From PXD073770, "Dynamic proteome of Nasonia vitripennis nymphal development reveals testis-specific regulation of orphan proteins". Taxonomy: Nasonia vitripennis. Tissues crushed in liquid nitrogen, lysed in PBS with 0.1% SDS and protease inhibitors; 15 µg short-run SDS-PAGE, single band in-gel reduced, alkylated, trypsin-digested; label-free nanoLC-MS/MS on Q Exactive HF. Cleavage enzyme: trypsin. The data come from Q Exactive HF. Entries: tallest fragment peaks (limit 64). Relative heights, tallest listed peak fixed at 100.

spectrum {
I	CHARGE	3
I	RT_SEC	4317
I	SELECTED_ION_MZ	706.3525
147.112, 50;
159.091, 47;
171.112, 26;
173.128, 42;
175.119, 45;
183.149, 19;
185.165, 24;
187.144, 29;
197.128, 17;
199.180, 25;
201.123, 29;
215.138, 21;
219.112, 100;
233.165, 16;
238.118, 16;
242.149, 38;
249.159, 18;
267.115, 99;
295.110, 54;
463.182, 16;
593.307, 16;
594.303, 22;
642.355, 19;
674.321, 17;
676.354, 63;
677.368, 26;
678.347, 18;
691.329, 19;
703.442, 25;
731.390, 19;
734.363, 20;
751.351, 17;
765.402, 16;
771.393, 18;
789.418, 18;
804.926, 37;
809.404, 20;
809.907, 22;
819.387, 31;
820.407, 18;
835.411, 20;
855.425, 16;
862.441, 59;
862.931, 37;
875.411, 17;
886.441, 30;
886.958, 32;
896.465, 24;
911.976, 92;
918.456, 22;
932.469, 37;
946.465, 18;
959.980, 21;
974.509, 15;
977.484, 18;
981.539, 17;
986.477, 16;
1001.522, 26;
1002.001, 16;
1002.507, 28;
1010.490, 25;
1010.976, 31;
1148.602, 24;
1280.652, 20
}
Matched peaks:
147.112 → y1
1148.602 → y10
731.390 → y13^2
804.926 → y14^2
862.441 → y15^2
911.976 → y16^2
977.484 → y17^2
295.110 → b2
267.115 → a2
463.182 → int(DFAE)
Interpretation: YMVDFAEIFGANREQAKK (0.90)
Mods: none | Elemental formula: C95H145N25O28S | Theoretical neutral mass: 2116.0412 Da | Precursor mass error: -2.6 ppm | Backbone bonds with an ion: 7 of 17 | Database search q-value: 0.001 | Protein: Membrane metallo-endopeptidase-like 1 (A0A7M7H6E2) | Protein positions: 258-275 | Observed mass: 2116.036 Da